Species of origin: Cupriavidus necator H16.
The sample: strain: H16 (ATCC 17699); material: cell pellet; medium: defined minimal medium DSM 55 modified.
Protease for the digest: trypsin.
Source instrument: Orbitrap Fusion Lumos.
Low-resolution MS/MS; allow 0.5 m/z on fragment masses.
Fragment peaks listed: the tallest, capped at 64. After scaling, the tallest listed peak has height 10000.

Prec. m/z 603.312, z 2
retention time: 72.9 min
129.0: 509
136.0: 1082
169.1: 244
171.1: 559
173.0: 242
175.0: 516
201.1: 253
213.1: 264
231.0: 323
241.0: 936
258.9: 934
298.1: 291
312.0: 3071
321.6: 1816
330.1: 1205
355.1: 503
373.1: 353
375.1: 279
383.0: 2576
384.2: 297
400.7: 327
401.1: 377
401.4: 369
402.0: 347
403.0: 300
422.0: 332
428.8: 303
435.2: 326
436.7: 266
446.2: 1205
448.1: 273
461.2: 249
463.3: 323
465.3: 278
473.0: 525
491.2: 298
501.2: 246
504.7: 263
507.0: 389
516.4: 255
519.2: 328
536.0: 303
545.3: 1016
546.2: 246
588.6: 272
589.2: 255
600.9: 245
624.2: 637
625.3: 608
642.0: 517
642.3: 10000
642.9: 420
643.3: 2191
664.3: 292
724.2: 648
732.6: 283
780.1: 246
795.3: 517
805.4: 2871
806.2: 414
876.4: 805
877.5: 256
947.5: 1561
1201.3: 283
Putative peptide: EEAAYPVASLR (99%)
Modifications: none | Elemental formula: C53H84N14O18 | Cleavages seen: 8 of 10 | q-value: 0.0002 | Organism: Cupriavidus necator | Precursor neutral mass: 1204.609 Da | Order not fixed by the main ion series: S9-L10
Peak annotations: y1 at 175.0, y3 at 375.1, y4 at 446.2, y5 at 545.3, y6 at 642.3, y6^2 at 321.6, y7 at 805.4, y8 at 876.4, y9 at 947.5, b2 at 258.9, b3 at 330.1, b4 at 401.1, y6-18 at 624.2, b2-18 at 241.0, b3-18 at 312.0, b4-18 at 383.0, a2 at 231.0, a4 at 373.1, Imm-Y at 136.0, b4-18 13C at 384.2, y7 13C at 806.2, y8 13C at 877.5